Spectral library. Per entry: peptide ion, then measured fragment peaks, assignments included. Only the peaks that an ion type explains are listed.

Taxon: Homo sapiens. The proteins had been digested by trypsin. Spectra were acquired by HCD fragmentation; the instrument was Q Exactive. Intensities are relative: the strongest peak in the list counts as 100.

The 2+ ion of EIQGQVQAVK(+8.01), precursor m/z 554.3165
101.071;70.0 "imm. Q"
102.055;23.0 "a1"
137.116;63.7 "y1-H2O"
155.127;53.5 "y1"
215.139;100.0 "a2"
225.123;20.8 "b2-H2O"
254.195;13.5 "y2"
299.171;17.6 "int. IQG"
325.230;26.6 "y3"
353.182;22.9 "b3-H2O"
436.264;14.6 "y4-NH3"
453.289;22.5 "y4"
552.357;26.1 "y5"
737.436;48.5 "y7"
848.473;29.3 "y8-NH3"
865.500;13.8 "y8"
Reliability: 99%

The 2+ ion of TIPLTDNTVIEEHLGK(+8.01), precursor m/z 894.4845
110.071;29.2 "imm. H"
183.149;84.8 "int. IP-CO"
187.144;100.0 "a2"
211.144;59.7 "int. IP"
215.138;26.3 "b2"
251.150;9.9 "int. HL"
312.191;29.1 "b3"
325.231;23.1 "y3"
427.219;10.7 "int. PLTD"
462.291;24.3 "y4"
591.331;8.9 "y5"
702.372;7.7 "y6-H2O"
720.372;23.2 "y6"
778.410;12.7 "y14-H2O 2+"
787.412;44.9 "y14 2+"
833.457;40.5 "y7"
932.513;17.4 "y8"
1147.620;11.2 "y10"
1363.678;31.1 "y12"
Reliability: 99%